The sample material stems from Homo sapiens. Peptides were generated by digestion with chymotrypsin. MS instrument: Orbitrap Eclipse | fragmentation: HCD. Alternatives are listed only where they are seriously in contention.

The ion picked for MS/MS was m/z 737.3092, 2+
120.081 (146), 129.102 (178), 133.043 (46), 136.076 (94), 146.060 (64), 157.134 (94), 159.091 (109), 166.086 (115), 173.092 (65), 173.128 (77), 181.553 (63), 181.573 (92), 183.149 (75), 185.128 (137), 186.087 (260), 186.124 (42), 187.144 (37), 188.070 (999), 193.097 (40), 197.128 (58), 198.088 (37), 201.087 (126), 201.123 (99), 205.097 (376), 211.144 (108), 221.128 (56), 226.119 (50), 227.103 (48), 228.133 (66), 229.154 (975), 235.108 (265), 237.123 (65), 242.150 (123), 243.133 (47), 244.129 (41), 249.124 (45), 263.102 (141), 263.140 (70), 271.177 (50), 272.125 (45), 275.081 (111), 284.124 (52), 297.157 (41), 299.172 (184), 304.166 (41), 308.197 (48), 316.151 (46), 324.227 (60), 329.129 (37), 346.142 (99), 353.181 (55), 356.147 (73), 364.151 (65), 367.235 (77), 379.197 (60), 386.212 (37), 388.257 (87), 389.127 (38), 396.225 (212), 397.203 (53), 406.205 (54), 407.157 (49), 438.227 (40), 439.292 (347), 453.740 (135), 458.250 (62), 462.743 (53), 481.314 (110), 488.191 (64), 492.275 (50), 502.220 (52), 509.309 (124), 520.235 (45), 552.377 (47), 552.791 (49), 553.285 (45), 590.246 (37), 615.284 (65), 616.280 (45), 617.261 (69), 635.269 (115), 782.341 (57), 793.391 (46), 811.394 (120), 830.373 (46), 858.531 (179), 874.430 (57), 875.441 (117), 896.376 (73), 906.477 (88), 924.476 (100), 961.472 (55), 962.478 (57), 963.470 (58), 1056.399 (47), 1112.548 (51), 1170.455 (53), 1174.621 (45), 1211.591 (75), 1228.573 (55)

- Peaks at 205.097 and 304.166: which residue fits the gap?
  The gap comes to 99.069. The residue that fits is valine (V), residue mass 99.068.

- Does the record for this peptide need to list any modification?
  Yes. Modification(s): carbamidomethylation on C9.

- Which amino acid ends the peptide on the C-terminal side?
  W, that is, tryptophan.

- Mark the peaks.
  y1 = 205.097, Imm-F = 120.081, b2 = 185.128, b3 = 242.150, b6 = 635.269, Imm-W = 159.091, Imm-Y = 136.076, a2 = 157.134, b8 = 896.376, b6-H2O = 617.261, b7 = 782.341, b10 = 1170.455, b5-H2O = 502.220, b9 = 1056.399, Imm-C(cam) = 133.043, b5 = 520.235, y2 = 304.166

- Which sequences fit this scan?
  LAGYDDFNC(+57.02)NVW, 99%
Likely interfering peptide: DFTFSPEEMKQL/2 at m/z 736.34, with b2 = 263.102, b3 = 364.151, y3 = 388.257, y7 = 874.430, y8 = 961.472